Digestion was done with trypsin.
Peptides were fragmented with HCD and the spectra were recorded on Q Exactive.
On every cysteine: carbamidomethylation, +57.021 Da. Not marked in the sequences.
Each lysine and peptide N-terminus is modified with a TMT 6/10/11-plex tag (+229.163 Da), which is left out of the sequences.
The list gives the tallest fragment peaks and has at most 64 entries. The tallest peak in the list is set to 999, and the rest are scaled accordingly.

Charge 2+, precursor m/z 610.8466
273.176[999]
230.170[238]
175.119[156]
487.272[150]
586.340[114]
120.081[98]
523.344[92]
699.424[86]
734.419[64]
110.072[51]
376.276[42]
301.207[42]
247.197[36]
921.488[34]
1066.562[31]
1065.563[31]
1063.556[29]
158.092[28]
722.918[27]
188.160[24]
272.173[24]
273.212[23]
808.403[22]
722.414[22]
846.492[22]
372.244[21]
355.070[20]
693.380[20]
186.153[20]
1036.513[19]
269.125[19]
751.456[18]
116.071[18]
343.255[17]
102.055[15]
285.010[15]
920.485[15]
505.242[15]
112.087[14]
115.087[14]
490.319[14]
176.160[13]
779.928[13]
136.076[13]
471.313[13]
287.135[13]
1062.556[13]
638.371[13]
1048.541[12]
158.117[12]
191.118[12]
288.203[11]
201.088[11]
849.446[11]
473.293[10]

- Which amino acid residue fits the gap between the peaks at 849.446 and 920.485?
  The residue matching the gap of 71.039 is alanine (A), residue mass 71.037.

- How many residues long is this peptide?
  A total of 9 residues.

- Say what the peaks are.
  102.055 = Imm-E | 112.087 = Imm-R-NH3 | 120.081 = Imm-F | 158.092 = y1-NH3 | 175.119 = y1 | 230.170 = whole tag | 273.212 = a1 | 287.135 = y2-NH3 | 301.207 = b1 | 372.244 = b2 | 487.272 = b3 | 505.242 = y4-NH3 | 586.340 = b4 | 699.424 = b5 | 734.419 = y6 | 846.492 = b6 | 849.446 = y7 | 920.485 = y8

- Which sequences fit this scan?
  AADVIFAER [high]